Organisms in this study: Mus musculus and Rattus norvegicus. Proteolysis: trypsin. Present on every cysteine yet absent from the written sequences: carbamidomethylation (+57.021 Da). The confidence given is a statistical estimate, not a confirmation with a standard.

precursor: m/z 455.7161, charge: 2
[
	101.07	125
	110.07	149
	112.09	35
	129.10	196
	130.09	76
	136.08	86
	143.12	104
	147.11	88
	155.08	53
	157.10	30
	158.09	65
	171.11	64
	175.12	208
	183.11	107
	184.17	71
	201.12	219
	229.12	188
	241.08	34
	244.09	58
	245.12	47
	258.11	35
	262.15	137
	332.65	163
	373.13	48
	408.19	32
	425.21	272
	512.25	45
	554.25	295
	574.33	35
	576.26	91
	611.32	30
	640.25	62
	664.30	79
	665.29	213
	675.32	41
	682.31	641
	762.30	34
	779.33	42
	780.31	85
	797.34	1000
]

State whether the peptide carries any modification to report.
No.

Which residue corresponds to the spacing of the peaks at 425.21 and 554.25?
The step is 129.04; glutamate (E) has residue mass 129.04 and matches it.

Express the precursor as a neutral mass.
Computed: 909.418 Da. Method: (m/z − 1.00728) × 2.

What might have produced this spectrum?
  IDQEYSR: near certain, 99%

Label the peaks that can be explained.
175.12  y1
262.15  y2
425.21  y3
554.25  y4
682.31  y5
797.34  y6
229.12  b2
158.09  y1-17
245.12  y2-17
408.19  y3-17
664.30  y5-18
665.29  y5-17
332.65  y5-18^2
779.33  y6-18
780.31  y6-17
201.12  a2
244.09  internal DQ
258.11  internal QE
373.13  internal DQE
101.07  imm. Q
112.09  imm. R-17
136.08  imm. Y

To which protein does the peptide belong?
Disks large homolog 5 (Dlg5, E9Q9R9, Mus musculus), residues 1878 to 1884; the same sequence is also encoded elsewhere (other genes: 1).